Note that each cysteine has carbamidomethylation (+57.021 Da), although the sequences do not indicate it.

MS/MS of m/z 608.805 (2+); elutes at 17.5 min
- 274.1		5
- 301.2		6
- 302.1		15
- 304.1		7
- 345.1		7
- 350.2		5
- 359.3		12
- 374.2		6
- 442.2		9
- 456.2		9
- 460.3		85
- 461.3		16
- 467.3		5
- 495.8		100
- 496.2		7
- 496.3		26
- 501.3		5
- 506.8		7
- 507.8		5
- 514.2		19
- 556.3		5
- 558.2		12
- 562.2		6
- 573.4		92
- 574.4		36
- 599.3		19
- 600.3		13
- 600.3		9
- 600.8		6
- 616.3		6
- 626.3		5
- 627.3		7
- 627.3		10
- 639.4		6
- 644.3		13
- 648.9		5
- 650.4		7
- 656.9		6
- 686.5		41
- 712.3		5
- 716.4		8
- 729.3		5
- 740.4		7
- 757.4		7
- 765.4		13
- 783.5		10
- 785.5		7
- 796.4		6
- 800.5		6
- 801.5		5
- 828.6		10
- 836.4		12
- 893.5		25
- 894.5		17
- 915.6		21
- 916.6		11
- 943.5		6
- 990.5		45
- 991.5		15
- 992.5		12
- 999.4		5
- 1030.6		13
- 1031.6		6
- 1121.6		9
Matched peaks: a3 = 274.1; b3 = 302.1; y3 = 359.3; y4 = 460.3; y4 13C = 461.3; b5-NH3 = 514.2; y5-NH3 = 556.3; y5 = 573.4; y5 13C = 574.4; a6 = 616.3; b6-H2O = 626.3; b6-NH3 = 627.3; b6 = 644.3; y6 = 686.5; a7 = 729.3; b7-NH3 = 740.4; b7 = 757.4; y7-NH3 = 783.5; y7 = 800.5; y8 = 915.6; y8 13C = 916.6; y9 = 1030.6; y9 13C = 1031.6
Proposed peptides:
- DADDNLITAIR	90%
Mods: none
Intensity explained: 47%
Bonds covered: 7 of 10
Protein: Protein OPY2 (OPY2, Q06810)
Protein positions: 262-272
Order not shown by the fragments: D1-A2, A9-R11

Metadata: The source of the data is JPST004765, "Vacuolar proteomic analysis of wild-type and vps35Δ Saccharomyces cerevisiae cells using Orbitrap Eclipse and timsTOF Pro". Species: Saccharomyces cerevisiae. Recorded for this sample: strain: BY4741; material: isolated vacuoles; genotype: vps35 deletion; time: stationary phase. Digestion of the proteins employed trypsin. Fragments were measured at unit resolution, so match them within 0.5 m/z.